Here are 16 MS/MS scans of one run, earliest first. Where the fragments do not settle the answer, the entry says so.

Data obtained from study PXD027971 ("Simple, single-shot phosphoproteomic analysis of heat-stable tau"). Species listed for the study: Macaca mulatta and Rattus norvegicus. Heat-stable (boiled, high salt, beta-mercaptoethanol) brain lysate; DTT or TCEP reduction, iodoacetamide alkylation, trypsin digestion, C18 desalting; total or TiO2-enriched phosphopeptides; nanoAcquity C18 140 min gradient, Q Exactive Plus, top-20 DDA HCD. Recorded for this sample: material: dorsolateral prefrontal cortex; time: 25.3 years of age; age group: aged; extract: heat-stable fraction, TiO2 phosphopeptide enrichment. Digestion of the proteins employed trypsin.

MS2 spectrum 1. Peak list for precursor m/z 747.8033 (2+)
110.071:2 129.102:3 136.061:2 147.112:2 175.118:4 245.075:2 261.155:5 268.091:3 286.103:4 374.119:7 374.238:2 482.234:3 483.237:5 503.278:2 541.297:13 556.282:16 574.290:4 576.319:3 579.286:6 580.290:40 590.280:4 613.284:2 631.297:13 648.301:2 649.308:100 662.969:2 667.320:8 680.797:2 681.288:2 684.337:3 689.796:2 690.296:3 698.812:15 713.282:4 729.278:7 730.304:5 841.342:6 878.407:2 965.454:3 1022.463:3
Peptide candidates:
1. [Acetyl]-SSSAGSGHQPSQS[Phospho]R: uncertain, 45%
2. [Acetyl]-SSSAGSGHQPS[Phospho]QSR: uncertain, 45%
The peaks do not settle the modification site.
Precursor neutral mass: 1493.592 Da
Fragment annotation under the best match: 110.071 imm H | 175.118 y1+ | 286.103 b3-H2O+ | 483.237 y9-H3PO4++ | 556.282 y5-H3PO4+ | 684.337 y6-H3PO4+ | 698.812 precursor-H3PO4++ | 713.282 b8+ | 841.342 b9+ | 878.407 y8-H3PO4+ | 965.454 y9-H3PO4+ | 1022.463 y10-H3PO4+

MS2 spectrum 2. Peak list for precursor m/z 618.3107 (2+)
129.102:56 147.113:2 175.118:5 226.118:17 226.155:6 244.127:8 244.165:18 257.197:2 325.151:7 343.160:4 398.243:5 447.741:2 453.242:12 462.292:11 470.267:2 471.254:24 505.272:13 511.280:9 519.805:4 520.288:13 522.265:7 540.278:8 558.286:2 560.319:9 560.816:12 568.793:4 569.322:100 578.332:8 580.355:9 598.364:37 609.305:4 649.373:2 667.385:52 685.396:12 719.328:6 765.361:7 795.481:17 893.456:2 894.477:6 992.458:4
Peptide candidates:
1. [Acetyl]-GDKKS[Phospho]PTRPK: secure, 98%
Modified residues: acetylation on the N-terminus and phosphorylation on S5
Calculated mass: 1234.6071 Da
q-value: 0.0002
Precursor neutral mass: 1234.607 Da
Fragment annotation: 129.102 y1-H2O+ | 147.113 y1+ | 226.155 y2-H2O+ | 244.127 DK internal | 244.165 y2+ | 257.197 KK internal | 325.151 b3-H2O+ | 343.160 b3+ | 398.243 y7-H3PO4++ | 447.741 b8-H3PO4++ | 453.242 b4-H2O+ | 462.292 y8-H3PO4++ | 471.254 b4+ | 511.280 y8++ | 519.805 y9-H3PO4++ | 540.278 b5-H3PO4+ | 568.793 y9++ | 569.322 precursor-H3PO4++ | 580.355 y5-H2O+ | 598.364 y5+ | 609.305 precursor-H2O++ | 667.385 y6-H3PO4+ | 765.361 y6+ | 795.481 y7-H3PO4+ | 893.456 y7+ | 894.477 b8-H3PO4+ | 992.458 b8+

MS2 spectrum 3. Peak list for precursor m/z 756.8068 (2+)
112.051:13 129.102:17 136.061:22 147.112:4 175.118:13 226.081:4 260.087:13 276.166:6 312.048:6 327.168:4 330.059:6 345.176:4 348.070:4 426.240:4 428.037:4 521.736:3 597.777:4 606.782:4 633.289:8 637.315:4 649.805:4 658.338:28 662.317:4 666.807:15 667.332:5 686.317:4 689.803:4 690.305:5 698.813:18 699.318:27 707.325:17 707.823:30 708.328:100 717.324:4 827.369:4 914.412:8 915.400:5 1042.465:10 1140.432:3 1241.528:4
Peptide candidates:
1. SDGLGASGHS[Phospho]SSTNR: outside chance, 30%
2. SDGLGASGHSS[Phospho]STNR: outside chance, 30%
3. SDGLGASGHSSS[Phospho]TNR: outside chance, 30%
4. SDGLGASGHSSST[Phospho]NR: outside chance, 10%
The peaks do not settle the modification site.
Precursor neutral mass: 1511.599 Da
Fragment annotation under the best match: 175.118 y1+ | 260.087 b3+ | 521.736 y11-H3PO4++ | 606.782 y13-H3PO4++ | 633.289 y6-H3PO4+ | 707.823 precursor-H3PO4++ | 827.369 y8-H3PO4+ | 914.412 y9-H3PO4+ | 1042.465 y11-H3PO4+ | 1140.432 y11+

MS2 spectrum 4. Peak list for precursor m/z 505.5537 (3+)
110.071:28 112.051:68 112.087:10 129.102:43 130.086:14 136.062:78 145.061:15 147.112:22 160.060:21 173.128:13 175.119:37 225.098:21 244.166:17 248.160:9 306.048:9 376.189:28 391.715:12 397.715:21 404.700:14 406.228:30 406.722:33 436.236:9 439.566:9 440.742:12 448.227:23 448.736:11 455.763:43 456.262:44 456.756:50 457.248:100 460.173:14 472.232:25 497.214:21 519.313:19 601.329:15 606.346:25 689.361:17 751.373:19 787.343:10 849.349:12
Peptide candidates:
1. SSQHGGS[Phospho]STSLASTK: outside chance, 35%
2. SSQHGGSS[Phospho]TSLASTK: outside chance, 35%
3. SS[Phospho]QHGGSSTSLASTK: outside chance, 15%
4. S[Phospho]SQHGGSSTSLASTK: outside chance, 10%
The peaks do not settle the modification site.
Precursor neutral mass: 1513.639 Da
Fragment annotation under the best match: 110.071 imm H | 129.102 y1-H2O+ | 130.086 y1-NH3+ | 147.112 y1+ | 248.160 y2+ | 397.715 y8++ | 406.228 y4+ | 497.214 b5+ | 519.313 y5+ | 606.346 y6+

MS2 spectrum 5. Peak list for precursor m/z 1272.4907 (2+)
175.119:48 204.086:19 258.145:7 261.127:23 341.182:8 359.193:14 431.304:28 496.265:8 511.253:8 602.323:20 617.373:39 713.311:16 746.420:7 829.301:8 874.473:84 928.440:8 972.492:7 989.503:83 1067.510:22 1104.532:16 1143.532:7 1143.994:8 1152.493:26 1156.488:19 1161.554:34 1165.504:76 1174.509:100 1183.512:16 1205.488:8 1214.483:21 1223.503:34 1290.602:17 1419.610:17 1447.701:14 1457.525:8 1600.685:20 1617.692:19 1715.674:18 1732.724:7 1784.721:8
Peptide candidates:
1. TGVTS[Phospho]TSDS[Phospho]EEEGDDQEGEKKR: uncertain, 50%
2. TGVTST[Phospho]SDS[Phospho]EEEGDDQEGEKKR: outside chance, 25%
3. TGVTSTS[Phospho]DS[Phospho]EEEGDDQEGEKKR: outside chance, 20%
The peaks do not settle the modification site.
Precursor neutral mass: 2542.967 Da
Fragment annotation under the best match: 175.119 y1+ | 258.145 b3+ | 341.182 b4-H2O+ | 359.193 b4+ | 431.304 y3+ | 617.373 y5+ | 746.420 y6+ | 829.301 b8+ | 874.473 y7+ | 989.503 y8+ | 1104.532 y9+ | 1143.532 y10-H2O+ | 1161.554 y10+ | 1223.503 precursor-H3PO4++ | 1290.602 y11+ | 1617.692 y14-H3PO4+ | 1715.674 y14+ | 1732.724 y15-H3PO4+

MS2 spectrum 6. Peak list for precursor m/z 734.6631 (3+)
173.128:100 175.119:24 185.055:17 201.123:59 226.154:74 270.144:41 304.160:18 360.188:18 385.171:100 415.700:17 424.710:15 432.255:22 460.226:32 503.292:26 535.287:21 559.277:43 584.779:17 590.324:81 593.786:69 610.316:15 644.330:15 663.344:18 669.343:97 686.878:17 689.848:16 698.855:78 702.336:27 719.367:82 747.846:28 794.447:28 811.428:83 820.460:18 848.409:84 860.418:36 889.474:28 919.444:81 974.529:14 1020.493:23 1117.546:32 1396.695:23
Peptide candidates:
1. SLS[Phospho]DPKPLS[Phospho]PTAEESAKER: probable, 85%
2. S[Phospho]LSDPKPLS[Phospho]PTAEESAKER: outside chance, 10%
The peaks do not settle the modification site.
Modified residues: phosphorylation on S3 and phosphorylation on S9
Calculated mass: 2200.9654 Da
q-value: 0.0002
Precursor neutral mass: 2200.967 Da
Fragment annotation under the best match: 173.128 a2+ | 175.119 y1+ | 201.123 b2+ | 226.154 PK internal | 270.144 b3-H3PO4+ | 304.160 y2+ | 360.188 y6++ | 385.171 b4-H3PO4+ | 415.700 y7-H2O++ | 424.710 y7++ | 432.255 y3+ | 460.226 y8++ | 503.292 y4+ | 559.277 y10++ | 590.324 y5+ | 593.786 y11-H3PO4++ | 610.316 b6-H3PO4+ | 698.855 y13-H3PO4++ | 702.336 y6-NH3+ | 719.367 y6+ | 747.846 y13++ | 811.428 y15-H3PO4++ | 820.460 b8-H3PO4+ | 848.409 y7+ | 860.418 y15++ | 919.444 y8+ | 1020.493 y9+ | 1117.546 y10+ | 1396.695 y13-H3PO4+

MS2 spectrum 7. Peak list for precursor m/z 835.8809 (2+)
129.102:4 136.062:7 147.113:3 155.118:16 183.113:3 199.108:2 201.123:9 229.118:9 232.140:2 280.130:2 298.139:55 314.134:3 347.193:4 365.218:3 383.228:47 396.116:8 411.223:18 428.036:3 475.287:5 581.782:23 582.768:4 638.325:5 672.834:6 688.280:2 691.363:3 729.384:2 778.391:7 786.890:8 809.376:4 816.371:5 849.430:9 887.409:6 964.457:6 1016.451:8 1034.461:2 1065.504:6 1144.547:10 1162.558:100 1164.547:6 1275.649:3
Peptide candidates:
1. DLS[Phospho]IPTDASSEKAEK: secure, 99%
Modified residues: phosphorylation on S3
Calculated mass: 1669.7448 Da
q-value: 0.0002
Precursor neutral mass: 1669.747 Da
Fragment annotation: 129.102 y1-H2O+ | 147.113 y1+ | 199.108 PT internal | 201.123 a2+ | 229.118 b2+ | 298.139 b3-H3PO4+ | 314.134 PTD internal | 347.193 y3+ | 396.116 b3+ | 411.223 b4-H3PO4+ | 475.287 y4+ | 581.782 y11++ | 638.325 y12++ | 672.834 y13-H3PO4++ | 691.363 y6+ | 729.384 y14-H3PO4++ | 778.391 y7+ | 786.890 precursor-H3PO4++ | 849.430 y8+ | 964.457 y9+ | 1065.504 y10+ | 1144.547 y11-H2O+ | 1162.558 y11+ | 1275.649 y12+

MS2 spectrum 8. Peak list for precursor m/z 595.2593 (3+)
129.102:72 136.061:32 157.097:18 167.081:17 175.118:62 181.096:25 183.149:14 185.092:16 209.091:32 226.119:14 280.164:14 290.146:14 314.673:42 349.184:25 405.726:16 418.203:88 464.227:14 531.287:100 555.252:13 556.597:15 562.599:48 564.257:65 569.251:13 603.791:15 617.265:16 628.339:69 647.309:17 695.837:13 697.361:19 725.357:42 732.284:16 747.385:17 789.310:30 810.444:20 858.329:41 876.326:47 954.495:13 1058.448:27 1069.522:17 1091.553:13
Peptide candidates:
1. [Gln->pyro-Glu]-QPSPSHDGSLS[Phospho]PLQDR: secure, 99%
Modified residues: cyclisation to pyroglutamate on the N-terminus and phosphorylation on S11
Calculated mass: 1782.7574 Da
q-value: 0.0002
Precursor neutral mass: 1782.756 Da
Fragment annotation: 157.097 PS-CO internal | 167.081 PS-H2O internal | 175.118 y1+ | 181.096 a2+ | 185.092 PS internal | 209.091 b2+ | 290.146 y2+ | 314.673 y5++ | 349.184 y6-H3PO4++ | 405.726 y7-H3PO4++ | 418.203 y3+ | 531.287 y4+ | 562.599 precursor-H3PO4+++ | 603.791 y11-H3PO4++ | 617.265 b6+ | 628.339 y5+ | 647.309 y12-H3PO4++ | 695.837 y13-H3PO4++ | 697.361 y6-H3PO4+ | 789.310 b8+ | 810.444 y7-H3PO4+ | 858.329 b9-H2O+ | 954.495 y9-H3PO4+ | 1058.448 b11-H3PO4+ | 1069.522 y10-H3PO4+

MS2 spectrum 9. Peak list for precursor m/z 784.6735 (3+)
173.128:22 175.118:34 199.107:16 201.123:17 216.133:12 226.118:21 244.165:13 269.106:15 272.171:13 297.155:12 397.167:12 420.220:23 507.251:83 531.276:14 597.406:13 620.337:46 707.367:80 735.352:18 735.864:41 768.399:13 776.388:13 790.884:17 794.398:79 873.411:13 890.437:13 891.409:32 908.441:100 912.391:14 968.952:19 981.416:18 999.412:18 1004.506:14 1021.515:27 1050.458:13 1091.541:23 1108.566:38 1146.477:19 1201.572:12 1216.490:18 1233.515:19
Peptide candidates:
1. GVS[Phospho]GDRDENSFSLNSSLSSSAR: probable, 95%
Modified residues: phosphorylation on S3
Calculated mass: 2351.0027 Da
Precursor neutral mass: 2350.999 Da
Fragment annotation: 173.128 SL-CO internal | 175.118 y1+ | 201.123 SL internal | 226.118 b3-H3PO4+ | 420.220 y4+ | 507.251 y5+ | 620.337 y6+ | 707.367 y7+ | 776.388 y8-H2O+ | 794.398 y8+ | 890.437 y9-H2O+ | 891.409 y9-NH3+ | 908.441 y9+ | 999.412 b10-H3PO4+ | 1004.506 y10-NH3+ | 1021.515 y10+ | 1108.566 y11+ | 1146.477 b11-H3PO4+ | 1233.515 b12-H3PO4+

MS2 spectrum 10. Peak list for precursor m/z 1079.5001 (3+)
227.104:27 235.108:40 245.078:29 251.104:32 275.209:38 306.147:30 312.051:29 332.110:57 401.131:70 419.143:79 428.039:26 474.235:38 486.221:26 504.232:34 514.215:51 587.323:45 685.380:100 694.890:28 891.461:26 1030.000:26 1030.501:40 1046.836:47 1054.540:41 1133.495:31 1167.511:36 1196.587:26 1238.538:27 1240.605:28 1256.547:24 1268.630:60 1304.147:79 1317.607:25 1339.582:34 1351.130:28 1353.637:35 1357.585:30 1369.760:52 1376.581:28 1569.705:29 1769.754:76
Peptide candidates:
1. SEDSIAGSGVEHSTPDAEPGKEES[Phospho]WVSIKK: uncertain, 50%
2. SEDSIAGSGVEHSTPDAEPGKEESWVS[Phospho]IKK: uncertain, 40%
The peaks do not settle the modification site.
Precursor neutral mass: 3235.478 Da
Fragment annotation under the best match: 227.104 EP internal | 245.078 ED internal | 275.209 y2+ | 332.110 b3+ | 401.131 b4-H2O+ | 419.143 b4+ | 514.215 b5-H2O+ | 685.380 y12-H3PO4++ | 891.461 y16-H3PO4++ | 1046.836 precursor-H3PO4+++ | 1196.587 y22-H3PO4++ | 1238.538 b13-H2O+ | 1256.547 b13+ | 1268.630 y24-H3PO4++ | 1304.147 y25-H3PO4++ | 1317.607 y24++ | 1339.582 b14-H2O+ | 1357.585 b14+ | 1369.760 y12-H3PO4+ | 1769.754 b18+

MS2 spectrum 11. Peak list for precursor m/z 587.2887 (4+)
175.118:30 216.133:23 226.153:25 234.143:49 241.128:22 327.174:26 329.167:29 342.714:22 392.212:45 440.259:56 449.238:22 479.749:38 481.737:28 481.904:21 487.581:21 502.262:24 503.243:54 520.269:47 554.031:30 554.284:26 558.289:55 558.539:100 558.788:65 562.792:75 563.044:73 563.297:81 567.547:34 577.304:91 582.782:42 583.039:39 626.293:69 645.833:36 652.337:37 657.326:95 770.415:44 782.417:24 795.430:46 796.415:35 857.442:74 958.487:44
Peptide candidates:
1. TRS[Phospho]LPDRTPFHTSLHQGTSK: favoured, 80%
2. T[Phospho]RSLPDRTPFHTSLHQGTSK: outside chance, 20%
The peaks do not settle the modification site.
Precursor neutral mass: 2345.126 Da
Fragment annotation under the best match: 216.133 y2-H2O+ | 234.143 y2+ | 241.128 b2-NH3+ | 327.174 b3-H3PO4+ | 329.167 y6++ | 392.212 y4+ | 440.259 b4-H3PO4+ | 479.749 y9++ | 502.262 y5-H2O+ | 503.243 y5-NH3+ | 520.269 y5+ | 562.792 precursor-H3PO4++++ | 563.044 precursor-H3PO4++++ iso1 | 563.297 precursor-H3PO4++++ iso2 | 577.304 b10-H3PO4++ | 582.782 precursor-H2O++++ | 583.039 precursor-H2O++++ iso1 | 626.293 b10++ | 645.833 b11-H3PO4++ | 652.337 b6-H3PO4+ | 657.326 y6+ | 770.415 y7+ | 796.415 b14-H3PO4++ | 857.442 y8+ | 958.487 y9+

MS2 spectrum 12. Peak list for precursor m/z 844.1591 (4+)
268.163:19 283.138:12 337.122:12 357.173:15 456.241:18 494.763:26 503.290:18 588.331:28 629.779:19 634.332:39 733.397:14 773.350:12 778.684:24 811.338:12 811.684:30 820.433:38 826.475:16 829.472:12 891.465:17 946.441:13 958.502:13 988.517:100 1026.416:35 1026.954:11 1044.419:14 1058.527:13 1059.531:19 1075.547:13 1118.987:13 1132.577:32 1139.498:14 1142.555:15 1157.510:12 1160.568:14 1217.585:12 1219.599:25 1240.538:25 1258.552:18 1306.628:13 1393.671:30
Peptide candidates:
1. KLSTTGS[Phospho]SDSITPVAPTSAVSSSGSPASVMTNIR: uncertain, 40%
2. KLSTTGSS[Phospho]DSITPVAPTSAVSSSGSPASVMTNIR: outside chance, 30%
3. KLS[Phospho]TTGSSDSITPVAPTSAVSSSGSPASVMTNIR: outside chance, 10%
The peaks do not settle the modification site.
Precursor neutral mass: 3372.607 Da
Fragment annotation under the best match: 268.163 PVA internal | 357.173 APTS internal | 456.241 PTSAV internal | 494.763 y9++ | 503.290 y4+ | 588.331 b6+ | 629.779 b12++ | 634.332 y5+ | 733.397 y6+ | 820.433 y7+ | 891.465 y8+ | 946.441 b10-H3PO4+ | 988.517 y9+ | 1026.416 b10-H2O+ | 1044.419 b10+ | 1058.527 y22++ | 1059.531 b11-H3PO4+ | 1075.547 y10+ | 1132.577 y11+ | 1139.498 b11-H2O+ | 1157.510 b11+ | 1160.568 b12-H3PO4+ | 1219.599 y12+ | 1240.538 b12-H2O+ | 1258.552 b12+ | 1306.628 y13+ | 1393.671 y14+

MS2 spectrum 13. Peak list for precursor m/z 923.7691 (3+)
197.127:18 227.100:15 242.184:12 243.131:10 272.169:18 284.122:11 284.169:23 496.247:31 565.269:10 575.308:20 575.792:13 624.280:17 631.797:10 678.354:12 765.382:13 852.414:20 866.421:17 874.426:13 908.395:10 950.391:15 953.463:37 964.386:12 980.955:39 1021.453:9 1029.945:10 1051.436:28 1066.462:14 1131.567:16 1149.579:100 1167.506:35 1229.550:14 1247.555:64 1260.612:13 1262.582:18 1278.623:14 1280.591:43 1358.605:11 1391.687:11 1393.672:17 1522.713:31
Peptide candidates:
1. LKSEGDDYSATLLEPVTSSLS[Phospho]PDHK: secure, 98%
Modified residues: phosphorylation on S21
Calculated mass: 2768.2794 Da
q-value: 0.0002
Precursor neutral mass: 2768.285 Da
Fragment annotation: 197.127 PV internal | 227.100 EP internal | 242.184 b2+ | 243.131 LE internal | 284.169 y2+ | 496.247 y4+ | 565.269 y5-H3PO4+ | 624.280 y11++ | 631.797 b12-H2O++ | 678.354 y6-H3PO4+ | 765.382 y7-H3PO4+ | 852.414 y15++ | 908.395 b8+ | 950.391 y8+ | 953.463 y9-H3PO4+ | 1051.436 y9+ | 1066.462 b10+ | 1149.579 y11-H3PO4+ | 1167.506 b11+ | 1229.550 y11-H2O+ | 1247.555 y11+ | 1262.582 b12-H2O+ | 1278.623 y12-H3PO4+ | 1280.591 b12+ | 1393.672 b13+ | 1522.713 b14+

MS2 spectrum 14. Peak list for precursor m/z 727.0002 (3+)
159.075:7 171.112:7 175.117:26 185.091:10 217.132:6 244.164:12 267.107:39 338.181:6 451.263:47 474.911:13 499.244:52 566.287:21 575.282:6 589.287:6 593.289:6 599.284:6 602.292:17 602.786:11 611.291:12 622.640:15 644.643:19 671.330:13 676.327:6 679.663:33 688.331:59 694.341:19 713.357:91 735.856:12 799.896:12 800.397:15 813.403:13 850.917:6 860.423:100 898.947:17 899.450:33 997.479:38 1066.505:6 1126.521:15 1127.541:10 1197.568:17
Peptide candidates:
1. GGTS[Phospho]PTKESKEHFFDLYR: probable, 90%
2. GGT[Phospho]SPTKESKEHFFDLYR: outside chance, 5%
The peaks do not settle the modification site.
Modified residues: phosphorylation on S4
Calculated mass: 2177.9783 Da
Precursor neutral mass: 2177.979 Da
Fragment annotation under the best match: 159.075 GT internal | 175.117 y1+ | 267.107 EH internal | 338.181 y2+ | 451.263 y3+ | 499.244 y7++ | 566.287 y4+ | 611.291 b12-H3PO4++ | 671.330 y10++ | 694.341 precursor-H3PO4+++ | 713.357 y5+ | 735.856 y11++ | 799.896 y12++ | 800.397 y12++ iso1 | 860.423 y6+ | 898.947 y14++ | 899.450 y14++ iso1 | 997.479 y7+ | 1126.521 y8+

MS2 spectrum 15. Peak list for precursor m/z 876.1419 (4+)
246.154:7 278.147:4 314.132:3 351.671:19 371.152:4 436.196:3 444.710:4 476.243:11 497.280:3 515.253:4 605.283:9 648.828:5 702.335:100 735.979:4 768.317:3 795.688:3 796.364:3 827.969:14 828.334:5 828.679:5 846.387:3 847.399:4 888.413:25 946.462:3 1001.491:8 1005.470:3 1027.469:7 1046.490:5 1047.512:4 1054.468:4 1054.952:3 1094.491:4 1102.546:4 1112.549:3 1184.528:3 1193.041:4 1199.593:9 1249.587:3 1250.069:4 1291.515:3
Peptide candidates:
1. ERSEKEAQS[Phospho]PS[Phospho]PPHPISMGPPTLWPETEAR: uncertain, 45%
2. ERS[Phospho]EKEAQSPS[Phospho]PPHPISMGPPTLWPETEAR: outside chance, 15%
3. ERSEKEAQS[Phospho]PSPPHPIS[Phospho]MGPPTLWPETEAR: outside chance, 15%
4. ERSEKEAQSPS[Phospho]PPHPIS[Phospho]MGPPTLWPETEAR: outside chance, 5%
The peaks do not settle the modification site.
Precursor neutral mass: 3500.538 Da
Fragment annotation under the best match: 246.154 y2+ | 351.671 y6++ | 436.196 y7-NH3++ | 444.710 y7++ | 476.243 y4+ | 605.283 y5+ | 648.828 y11++ | 702.335 y6+ | 768.317 b20+++ | 888.413 y7+ | 1001.491 y8+ | 1027.469 b9-H3PO4+ | 1054.468 b19-H3PO4++ | 1102.546 y9+ | 1199.593 y10+ | 1291.515 b11-H3PO4+

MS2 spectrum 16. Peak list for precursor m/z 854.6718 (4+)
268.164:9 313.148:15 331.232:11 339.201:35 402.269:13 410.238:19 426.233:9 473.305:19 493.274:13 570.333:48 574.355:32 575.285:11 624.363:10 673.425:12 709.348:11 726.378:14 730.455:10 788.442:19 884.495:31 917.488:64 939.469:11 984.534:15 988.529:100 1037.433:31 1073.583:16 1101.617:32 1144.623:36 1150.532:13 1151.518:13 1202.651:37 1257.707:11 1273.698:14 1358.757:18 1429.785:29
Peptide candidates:
1. RLSNVSS[Phospho]S[Phospho]GSINLLESPQLATLAEDVTAALAK: outside chance, 10%
2. RLSNVSS[Phospho]SGSINLLES[Phospho]PQLATLAEDVTAALAK: outside chance, 10%
3. RLSNVS[Phospho]SS[Phospho]GSINLLESPQLATLAEDVTAALAK: outside chance, 10%
4. RLSNVS[Phospho]SSGSINLLES[Phospho]PQLATLAEDVTAALAK: outside chance, 10%
The peaks do not settle the modification site.
Precursor neutral mass: 3414.658 Da
Fragment annotation under the best match: 313.148 SPQ internal | 331.232 y3+ | 339.201 PQL internal | 402.269 y4+ | 410.238 PQLA internal | 426.233 SPQL internal | 473.305 y5+ | 570.333 b5+ | 574.355 y6+ | 673.425 y7+ | 726.378 b7-H3PO4+ | 788.442 y8+ | 917.488 y9+ | 988.529 y10+ | 1037.433 b10-H3PO4+ | 1101.617 y11+ | 1150.532 b11-H3PO4+ | 1202.651 y12+ | 1273.698 y13+